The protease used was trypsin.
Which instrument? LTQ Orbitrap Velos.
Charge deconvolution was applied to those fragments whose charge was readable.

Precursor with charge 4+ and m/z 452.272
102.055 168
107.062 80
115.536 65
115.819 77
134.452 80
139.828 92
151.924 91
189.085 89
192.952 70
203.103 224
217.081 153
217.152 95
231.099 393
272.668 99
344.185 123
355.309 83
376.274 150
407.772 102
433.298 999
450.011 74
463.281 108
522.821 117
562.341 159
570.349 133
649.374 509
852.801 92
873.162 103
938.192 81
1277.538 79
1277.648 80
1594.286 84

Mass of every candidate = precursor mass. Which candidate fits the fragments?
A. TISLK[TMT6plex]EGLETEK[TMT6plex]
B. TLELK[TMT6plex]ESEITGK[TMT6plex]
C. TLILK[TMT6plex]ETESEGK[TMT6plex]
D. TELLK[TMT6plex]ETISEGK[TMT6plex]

Choose D, TELLK[TMT6plex]ETISEGK[TMT6plex].

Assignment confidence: high
Explained peaks: 376.274 (y1 +K[TMT6plex]), 433.298 (y2 +G), 217.152 (y2^2), 562.341 (y3 +E), 649.374 (y4 +S), 231.099 (b2 +TE), 344.185 (b3 +L), 407.772 (b5^2 +LK[TMT6plex]), 272.668 (y3-H2O^2), 463.281 (b6-H2O^2), 570.349 (b8-H2O^2), 203.103 (a2), 217.081 (int(SE)), 102.055 (imm E)